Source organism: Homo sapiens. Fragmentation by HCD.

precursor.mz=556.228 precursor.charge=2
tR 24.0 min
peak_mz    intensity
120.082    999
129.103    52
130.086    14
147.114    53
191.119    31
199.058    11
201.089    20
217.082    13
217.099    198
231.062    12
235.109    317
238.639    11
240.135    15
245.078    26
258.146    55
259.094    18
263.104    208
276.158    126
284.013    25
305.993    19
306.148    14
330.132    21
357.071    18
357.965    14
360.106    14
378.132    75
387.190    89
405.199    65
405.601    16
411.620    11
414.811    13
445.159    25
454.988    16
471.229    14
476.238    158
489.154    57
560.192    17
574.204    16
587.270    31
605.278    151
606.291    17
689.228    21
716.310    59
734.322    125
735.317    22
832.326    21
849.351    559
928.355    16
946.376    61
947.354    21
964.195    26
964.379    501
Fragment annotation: 147.114 = y_1 +K | 276.158 = y_2 +E | 405.199 = y_3 +E | 476.238 = y_4 +A | 605.278 = y_5 +E | 734.322 = y_6 +E | 849.351 = y_7 +D | 964.379 = y_8 +D | 263.104 = b_2 +FD | 378.132 = b_3 +D | 129.103 = y_1-H2O | 130.086 = y_1-NH3 | 258.146 = y_2-H2O | 387.190 = y_3-H2O | 587.270 = y_5-H2O | 716.310 = y_6-H2O | 832.326 = y_7-NH3 | 946.376 = y_8-H2O | 947.354 = y_8-NH3 | 235.109 = a_2 | 201.089 = internal EA | 217.082 = internal DE-CO | 231.062 = internal DD | 245.078 = internal DE | 259.094 = internal EE | 330.132 = internal EEA | 360.106 = internal DDE | 445.159 = internal DEEA | 120.082 = immonium F
Proposed peptide: FDDEEAEEK [very strong]
Modifications: none
Chemical formula: C46H66N10O22
Intensity explained: 86%
Backbone bonds with an ion: 8 of 8
Protein match: Nucleophosmin (NPM1, P06748)
Taxon: Homo sapiens
Precursor neutral mass: 1110.441 Da